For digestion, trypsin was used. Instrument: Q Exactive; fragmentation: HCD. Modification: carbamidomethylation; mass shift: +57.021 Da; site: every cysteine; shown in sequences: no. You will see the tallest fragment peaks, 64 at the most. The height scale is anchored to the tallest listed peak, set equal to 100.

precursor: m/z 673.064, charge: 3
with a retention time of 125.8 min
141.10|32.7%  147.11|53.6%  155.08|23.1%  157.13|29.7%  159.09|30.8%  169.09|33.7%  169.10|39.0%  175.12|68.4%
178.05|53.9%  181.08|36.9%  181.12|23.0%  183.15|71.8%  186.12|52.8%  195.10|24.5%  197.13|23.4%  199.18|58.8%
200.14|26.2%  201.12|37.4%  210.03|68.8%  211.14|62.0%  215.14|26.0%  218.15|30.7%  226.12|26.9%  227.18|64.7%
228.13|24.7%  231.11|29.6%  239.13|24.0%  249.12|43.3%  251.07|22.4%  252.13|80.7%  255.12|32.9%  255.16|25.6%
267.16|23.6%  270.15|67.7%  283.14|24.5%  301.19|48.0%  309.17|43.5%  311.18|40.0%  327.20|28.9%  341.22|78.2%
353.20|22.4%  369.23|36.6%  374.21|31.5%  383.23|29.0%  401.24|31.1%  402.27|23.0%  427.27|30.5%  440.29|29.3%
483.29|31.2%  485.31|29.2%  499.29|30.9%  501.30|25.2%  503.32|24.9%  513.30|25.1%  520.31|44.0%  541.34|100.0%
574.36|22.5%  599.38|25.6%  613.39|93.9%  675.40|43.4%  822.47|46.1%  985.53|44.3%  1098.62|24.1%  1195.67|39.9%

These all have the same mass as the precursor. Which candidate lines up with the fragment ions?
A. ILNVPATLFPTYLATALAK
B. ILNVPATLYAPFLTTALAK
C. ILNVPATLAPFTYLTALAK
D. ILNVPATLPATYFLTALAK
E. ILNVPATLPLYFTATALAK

Candidate E. Matched b and y ions by option: 9 for A, 8 for B, 8 for C, 9 for D and 13 for E.

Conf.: 0.99
Fragment assignments: y1 at 147.11, a2 at 199.18, y2-H2O at 200.14, y2-NH3 at 201.12, y2 at 218.15, b2 at 227.18, internal-PAT-H2O at 252.13, internal-PAT at 270.15, internal-LNV at 327.20, b3 at 341.22, internal-PLY at 374.21, internal-PATL at 383.23, y4 at 402.27, b4 at 440.29, y5-H2O at 485.31, y5 at 503.32, b5-NH3 at 520.31, y6 at 574.36, y7 at 675.40, y8 at 822.47, y9 at 985.53, y10 at 1098.62, y11 at 1195.67